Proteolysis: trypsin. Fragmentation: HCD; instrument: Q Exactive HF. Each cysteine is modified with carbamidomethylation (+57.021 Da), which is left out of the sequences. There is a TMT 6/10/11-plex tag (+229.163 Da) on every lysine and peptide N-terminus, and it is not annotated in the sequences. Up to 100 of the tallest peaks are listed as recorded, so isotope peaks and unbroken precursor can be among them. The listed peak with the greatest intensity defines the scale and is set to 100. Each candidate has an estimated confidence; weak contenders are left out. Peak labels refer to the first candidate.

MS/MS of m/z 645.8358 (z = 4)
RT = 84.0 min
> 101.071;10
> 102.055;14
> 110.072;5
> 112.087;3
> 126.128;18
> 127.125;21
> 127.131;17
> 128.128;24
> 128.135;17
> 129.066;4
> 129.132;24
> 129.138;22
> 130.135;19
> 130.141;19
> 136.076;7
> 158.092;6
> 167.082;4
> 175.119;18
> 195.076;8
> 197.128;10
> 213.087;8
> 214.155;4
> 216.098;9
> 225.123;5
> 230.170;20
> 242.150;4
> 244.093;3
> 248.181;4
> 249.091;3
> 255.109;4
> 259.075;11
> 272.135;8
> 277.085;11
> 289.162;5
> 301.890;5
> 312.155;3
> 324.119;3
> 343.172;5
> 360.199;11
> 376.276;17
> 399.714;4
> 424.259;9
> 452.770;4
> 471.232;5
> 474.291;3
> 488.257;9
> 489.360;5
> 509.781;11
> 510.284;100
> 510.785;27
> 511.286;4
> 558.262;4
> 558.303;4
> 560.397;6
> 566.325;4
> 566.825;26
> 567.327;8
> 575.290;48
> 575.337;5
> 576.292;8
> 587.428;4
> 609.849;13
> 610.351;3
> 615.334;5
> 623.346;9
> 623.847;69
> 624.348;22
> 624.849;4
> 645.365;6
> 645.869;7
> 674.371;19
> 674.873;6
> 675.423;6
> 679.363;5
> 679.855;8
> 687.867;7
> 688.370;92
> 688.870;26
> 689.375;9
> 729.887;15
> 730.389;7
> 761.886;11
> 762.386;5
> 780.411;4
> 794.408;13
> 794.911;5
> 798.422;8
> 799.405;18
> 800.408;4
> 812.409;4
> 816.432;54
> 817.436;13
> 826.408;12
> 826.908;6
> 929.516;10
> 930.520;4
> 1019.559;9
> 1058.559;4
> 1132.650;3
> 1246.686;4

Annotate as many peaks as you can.
y1 (175.119) | y2 (289.162) | y3 (360.199) | y4 (488.257) | y5 (575.290) | y6 (688.370) | y7 (816.432) | y8 (929.516) | y9 (1058.559) | b1 (587.428) | b3++ (424.259) | b4++ (452.770) | b5 (1019.559) | b5++ (510.284) | b6 (1132.650) | b6++ (566.825) | b7 (1246.686) | b7++ (623.847) | b9++ (761.886) | b10++ (826.408) | y1-NH3 (158.092) | y2-NH3 (272.135) | y3-NH3 (343.172) | y4-NH3 (471.232) | y5-NH3 (558.262) | y7-H2O (798.422) | y7-NH3 (799.405) | y7-H2O++ (399.714) | b7-NH3++ (615.334) | b8-H2O++ (679.363) | b8-NH3++ (679.855) | int IQ-CO (214.155) | int SQ (216.098) | int IQ (242.150) | int NE (244.093) | int EM[Oxidation]-CO (249.091) | int EM[Oxidation]-H2O (259.075) | int EM[Oxidation] (277.085) | Imm-Q (101.071) | Imm-E (102.055) | Imm-R-NH3 (112.087) | tag ion (230.170) | tag reporter (126.128) | tag reporter (127.125) | tag reporter (127.131) | tag reporter (128.128) | tag reporter (128.135) | tag reporter (129.132) | tag reporter (129.138) | tag reporter (130.135) | tag reporter (130.141) | b5++ iso1 (510.785) | b5++ iso2 (511.286) | b6++ iso1 (567.327) | y5 iso1 (576.292) | b7++ iso1 (624.348) | b7++ iso2 (624.849) | y6 iso1 (689.375) | b9++ iso1 (762.386) | y7-NH3 iso1 (800.408) | y7 iso1 (817.436) | b10++ iso1 (826.908) | y8 iso1 (930.520)

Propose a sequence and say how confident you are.
KMEGDLNEM[Oxidation]EIQLSQANR
ID confidence: 0.99

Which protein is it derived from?
Myosin-6 (Myh6, Q02566), residues 1619 to 1636 (other genes whose proteins hold it: 1).

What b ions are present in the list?
b1, b3, b4, b5, b6, b7, b9 and b10.